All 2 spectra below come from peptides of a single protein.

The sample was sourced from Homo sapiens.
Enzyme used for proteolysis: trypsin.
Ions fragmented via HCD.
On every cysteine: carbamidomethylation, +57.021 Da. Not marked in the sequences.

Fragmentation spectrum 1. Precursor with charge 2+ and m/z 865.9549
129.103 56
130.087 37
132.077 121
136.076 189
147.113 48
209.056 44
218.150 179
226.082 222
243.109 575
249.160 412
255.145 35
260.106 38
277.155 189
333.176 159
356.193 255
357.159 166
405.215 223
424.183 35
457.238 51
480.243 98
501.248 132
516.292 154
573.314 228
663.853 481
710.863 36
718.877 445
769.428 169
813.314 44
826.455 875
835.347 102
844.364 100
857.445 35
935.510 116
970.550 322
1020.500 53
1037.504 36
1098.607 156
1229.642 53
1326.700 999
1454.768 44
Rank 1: YIQPM[+15.9949]QKGPVGPPFR - very strong, 99%
Fragment ions:
immonium Y	136.076
a2	249.160
b2	277.155
b3	405.215
internal-PM[+15.9949]QK	501.248
y4	516.292
y5	573.314
y12^2	663.853
y7	769.428
y8	826.455
precursor-NH3^2	857.445
y11	1229.642
y12	1326.700
y13	1454.768

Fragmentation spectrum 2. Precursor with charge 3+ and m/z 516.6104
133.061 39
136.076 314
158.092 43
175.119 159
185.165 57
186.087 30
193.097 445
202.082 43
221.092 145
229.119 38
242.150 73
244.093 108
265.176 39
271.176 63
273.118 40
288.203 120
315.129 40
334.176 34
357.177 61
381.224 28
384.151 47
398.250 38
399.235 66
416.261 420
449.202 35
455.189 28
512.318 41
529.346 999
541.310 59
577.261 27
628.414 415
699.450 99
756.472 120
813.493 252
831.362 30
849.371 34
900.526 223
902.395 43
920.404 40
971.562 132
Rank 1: GYLDQASGGAVLQLR - very strong, 99%
Fragment ions:
immonium Y	136.076
y1-NH3	158.092
y1	175.119
internal-GGA	186.087
a2	193.097
internal-SGG	202.082
b2	221.092
internal-LD	229.119
internal-LQ	242.150
internal-DQ	244.093
y4^2	265.176
y2-NH3	271.176
internal-ASGG	273.118
y2	288.203
internal-DQA	315.129
b3	334.176
internal-LDQ	357.177
y3-H2O	398.250
y3-NH3	399.235
y3	416.261
b4	449.202
y4-NH3	512.318
y4	529.346
y11-H2O^2	541.310
b5	577.261
y5	628.414
y6	699.450
y7	756.472
y8	813.493
b9-H2O	831.362
b9	849.371
y9	900.526
b10-H2O	902.395
b10	920.404
y10	971.562

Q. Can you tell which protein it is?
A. Collagen alpha-2(VIII) chain (COL8A2, P25067).

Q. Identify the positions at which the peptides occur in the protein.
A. YIQPMQKGPVGPPFR (43-57), GYLDQASGGAVLQLR (654-668).

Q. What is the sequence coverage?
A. The covered part amounts to 30 of 703 residues (4%).